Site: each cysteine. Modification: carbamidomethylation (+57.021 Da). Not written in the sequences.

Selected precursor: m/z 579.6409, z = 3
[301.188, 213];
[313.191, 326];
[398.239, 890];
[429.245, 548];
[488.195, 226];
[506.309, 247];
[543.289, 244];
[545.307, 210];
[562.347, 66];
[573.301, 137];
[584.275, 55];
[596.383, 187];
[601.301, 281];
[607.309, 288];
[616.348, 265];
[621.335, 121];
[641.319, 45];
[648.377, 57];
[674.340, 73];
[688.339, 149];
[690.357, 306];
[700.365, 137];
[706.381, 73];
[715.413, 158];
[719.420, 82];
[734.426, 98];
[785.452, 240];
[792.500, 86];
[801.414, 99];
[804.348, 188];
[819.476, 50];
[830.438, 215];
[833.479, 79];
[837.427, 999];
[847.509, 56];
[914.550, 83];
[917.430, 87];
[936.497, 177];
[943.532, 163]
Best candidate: VTPEFNLVFFNPNAK
Assignment confidence: strong, 90%
Mods: none; Precursor mass error: +4.3 ppm; Intensity explained: 35%; Cleavages seen: 5 of 14; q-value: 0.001; Stretches of unproven order: V1-L7, P12-K15
Fragment matches: 429.245: y4; 543.289: y5; 601.301: int. PEFNL; 690.357: y6; 700.365: int. PEFNLV; 801.414: b7; 837.427: y7; 936.497: y8
Likely co-fragmented peptide: IAQIIGPVLDVAFPPGK, charge 3, m/z 579.01; its peaks: 301.188: y3; 398.239: y4; 545.307: y5; 616.348: y6; 715.413: y7; 792.500: b8; 830.438: y8

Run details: The sample analysed here came from Arabidopsis thaliana. The sample: strain: Col-0; time: 2.5 weeks growth; medium: soil, 16 hour photoperiod. Enzymatic digestion was performed using trypsin. Which instrument? Q Exactive.